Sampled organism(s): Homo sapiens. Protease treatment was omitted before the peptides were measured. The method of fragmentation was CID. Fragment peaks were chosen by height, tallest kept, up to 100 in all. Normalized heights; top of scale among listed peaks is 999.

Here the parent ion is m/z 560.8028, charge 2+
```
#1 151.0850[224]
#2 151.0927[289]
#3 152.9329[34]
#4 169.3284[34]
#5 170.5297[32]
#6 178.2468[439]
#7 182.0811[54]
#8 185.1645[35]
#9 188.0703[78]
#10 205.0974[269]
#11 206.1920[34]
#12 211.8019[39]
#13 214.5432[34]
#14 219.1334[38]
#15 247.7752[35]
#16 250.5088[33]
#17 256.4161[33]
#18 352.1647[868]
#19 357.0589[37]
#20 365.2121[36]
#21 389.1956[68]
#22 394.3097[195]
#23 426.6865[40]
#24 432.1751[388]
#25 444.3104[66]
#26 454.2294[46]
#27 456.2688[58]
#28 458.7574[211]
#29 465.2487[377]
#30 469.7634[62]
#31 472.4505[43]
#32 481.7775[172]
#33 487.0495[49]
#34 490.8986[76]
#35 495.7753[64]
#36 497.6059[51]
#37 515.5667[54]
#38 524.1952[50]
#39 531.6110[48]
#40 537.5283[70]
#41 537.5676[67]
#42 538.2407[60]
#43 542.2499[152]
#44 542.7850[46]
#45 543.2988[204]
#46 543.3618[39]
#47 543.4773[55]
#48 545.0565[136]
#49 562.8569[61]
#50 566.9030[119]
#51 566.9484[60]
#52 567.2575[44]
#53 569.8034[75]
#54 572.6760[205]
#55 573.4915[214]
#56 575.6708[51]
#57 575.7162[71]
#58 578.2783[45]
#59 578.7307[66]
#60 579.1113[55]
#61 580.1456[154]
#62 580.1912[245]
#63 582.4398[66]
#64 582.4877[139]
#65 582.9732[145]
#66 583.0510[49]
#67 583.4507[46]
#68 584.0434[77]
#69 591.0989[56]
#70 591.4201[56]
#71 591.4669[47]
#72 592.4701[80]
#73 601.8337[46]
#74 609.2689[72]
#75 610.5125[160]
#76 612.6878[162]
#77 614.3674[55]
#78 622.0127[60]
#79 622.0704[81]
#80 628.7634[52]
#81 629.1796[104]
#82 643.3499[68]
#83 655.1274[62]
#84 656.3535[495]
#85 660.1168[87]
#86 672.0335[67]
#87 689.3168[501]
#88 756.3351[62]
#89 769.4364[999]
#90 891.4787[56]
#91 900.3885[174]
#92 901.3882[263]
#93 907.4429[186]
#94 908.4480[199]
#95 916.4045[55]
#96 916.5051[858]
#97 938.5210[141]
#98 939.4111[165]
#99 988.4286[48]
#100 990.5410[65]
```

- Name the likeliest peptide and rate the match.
  RTMPAVIFW 0.95

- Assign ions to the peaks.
  y1 205.0974
y2 352.1647
b3 389.1956
b8^2 458.7574
y3 465.2487
b6 656.3535
b7 769.4364
b8 916.5051

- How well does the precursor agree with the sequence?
  A theoretical m/z of 560.8022 puts the error at +1.0 ppm.

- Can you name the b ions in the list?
  b3, b6, b7 and b8.

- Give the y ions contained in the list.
  y1, y2 and y3.